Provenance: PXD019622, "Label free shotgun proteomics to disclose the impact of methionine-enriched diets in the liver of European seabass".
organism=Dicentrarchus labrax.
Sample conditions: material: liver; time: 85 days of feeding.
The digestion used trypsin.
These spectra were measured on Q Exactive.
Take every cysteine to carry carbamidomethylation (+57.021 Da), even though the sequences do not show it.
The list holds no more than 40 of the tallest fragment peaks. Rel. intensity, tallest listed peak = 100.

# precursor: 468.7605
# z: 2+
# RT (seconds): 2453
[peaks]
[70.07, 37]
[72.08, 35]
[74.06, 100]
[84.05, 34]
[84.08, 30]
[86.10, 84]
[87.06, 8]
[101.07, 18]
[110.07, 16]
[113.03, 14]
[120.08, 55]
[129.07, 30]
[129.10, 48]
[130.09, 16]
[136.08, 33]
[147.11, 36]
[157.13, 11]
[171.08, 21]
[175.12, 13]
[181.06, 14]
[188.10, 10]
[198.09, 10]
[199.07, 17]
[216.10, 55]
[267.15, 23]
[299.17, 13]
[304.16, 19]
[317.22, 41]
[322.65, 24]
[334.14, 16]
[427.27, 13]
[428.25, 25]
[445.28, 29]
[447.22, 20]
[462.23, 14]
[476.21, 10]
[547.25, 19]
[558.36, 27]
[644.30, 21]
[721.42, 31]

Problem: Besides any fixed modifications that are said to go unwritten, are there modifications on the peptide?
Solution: No modifications to list.

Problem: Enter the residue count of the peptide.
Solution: The peptide is 8 residues long.

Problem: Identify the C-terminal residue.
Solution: It is lysine (K).

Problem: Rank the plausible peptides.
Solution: TNYIQGIK (prob. 99%)

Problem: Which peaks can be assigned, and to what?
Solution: 74.06 a1+, 84.05 Q-NH3 immonium, 84.08 K-NH3 immonium, 86.10 L/I immonium, 87.06 N immonium, 101.07 Q immonium, 129.10 y1-H2O+, 130.09 y1-NH3+, 136.08 Y immonium, 147.11 y1+, 188.10 a2+, 198.09 b2-H2O+, 199.07 b2-NH3+, 216.10 b2+, 299.17 internal-IQG, 317.22 y3+, 427.27 y4-H2O+, 428.25 y4-NH3+, 445.28 y4+, 462.23 internal-YIQG, 558.36 y5+, 721.42 y6+

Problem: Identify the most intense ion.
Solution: m/z 74.06 is identified as a1+, representing the first residue (T), charge 1+, minus CO.